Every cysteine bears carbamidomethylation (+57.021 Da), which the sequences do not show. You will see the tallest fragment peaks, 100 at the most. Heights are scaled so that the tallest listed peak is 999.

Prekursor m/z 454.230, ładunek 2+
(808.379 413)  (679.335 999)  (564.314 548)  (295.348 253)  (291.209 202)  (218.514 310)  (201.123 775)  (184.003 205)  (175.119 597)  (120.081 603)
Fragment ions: none
First choice: unknown
Measured neutral mass: 906.445 Da

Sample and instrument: Cleaved with trypsin. Run on Q Exactive HF.